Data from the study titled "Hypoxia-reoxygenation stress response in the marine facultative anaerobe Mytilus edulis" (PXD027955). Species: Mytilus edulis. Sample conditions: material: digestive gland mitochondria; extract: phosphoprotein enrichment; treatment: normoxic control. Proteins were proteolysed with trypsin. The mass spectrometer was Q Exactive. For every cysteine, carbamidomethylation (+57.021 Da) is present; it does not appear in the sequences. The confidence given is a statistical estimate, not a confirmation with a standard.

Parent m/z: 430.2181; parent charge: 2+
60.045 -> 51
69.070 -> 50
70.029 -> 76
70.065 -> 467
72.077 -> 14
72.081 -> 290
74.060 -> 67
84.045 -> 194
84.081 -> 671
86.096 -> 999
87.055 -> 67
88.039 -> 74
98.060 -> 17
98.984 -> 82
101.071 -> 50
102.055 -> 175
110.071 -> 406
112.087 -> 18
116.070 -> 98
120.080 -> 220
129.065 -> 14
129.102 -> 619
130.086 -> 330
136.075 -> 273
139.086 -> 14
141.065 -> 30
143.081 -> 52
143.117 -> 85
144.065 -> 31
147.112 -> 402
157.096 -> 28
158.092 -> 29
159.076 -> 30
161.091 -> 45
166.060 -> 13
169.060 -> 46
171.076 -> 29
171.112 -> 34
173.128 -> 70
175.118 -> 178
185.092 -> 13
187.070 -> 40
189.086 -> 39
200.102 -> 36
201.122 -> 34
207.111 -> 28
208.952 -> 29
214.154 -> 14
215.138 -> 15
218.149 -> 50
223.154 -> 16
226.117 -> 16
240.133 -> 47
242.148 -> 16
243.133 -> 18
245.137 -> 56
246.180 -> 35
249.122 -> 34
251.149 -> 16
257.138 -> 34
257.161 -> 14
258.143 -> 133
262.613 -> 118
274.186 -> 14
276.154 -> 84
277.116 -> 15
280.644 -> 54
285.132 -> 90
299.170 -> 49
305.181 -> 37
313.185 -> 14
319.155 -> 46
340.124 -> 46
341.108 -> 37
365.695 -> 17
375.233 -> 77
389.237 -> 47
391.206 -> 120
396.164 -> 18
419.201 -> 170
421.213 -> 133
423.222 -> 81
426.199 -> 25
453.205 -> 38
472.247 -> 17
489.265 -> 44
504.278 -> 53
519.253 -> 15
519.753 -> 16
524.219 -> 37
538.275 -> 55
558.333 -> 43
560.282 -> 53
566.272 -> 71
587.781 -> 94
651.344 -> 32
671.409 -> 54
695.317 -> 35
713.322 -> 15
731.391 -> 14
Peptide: EGLHFEK
Assignment confidence: 99%
Bond coverage: 6 of 6; Protein match: Enoyl-CoA hydratase, mitochondrial (MEDL_1856, A0A8S3PU57); Location: 228-234; Organism: Mytilus edulis; Neutral mass: 858.422 Da
Labelled peaks:
86.096,imm L/I
84.081,imm K-NH3
129.102,y1-H2O
110.071,imm H
147.112,y1
130.086,y1-NH3
120.080,imm F
84.045,imm E-H2O
102.055,a1
419.201,b4-H2O
258.143,y2-H2O
421.213,precursor-H2O++
276.154,y2
423.222,y3
566.272,b5-H2O
280.644,y4++
560.282,y4
169.060,b2-H2O
187.070,b2
695.317,b6-H2O
159.076,a2
365.695,y6++
713.322,b6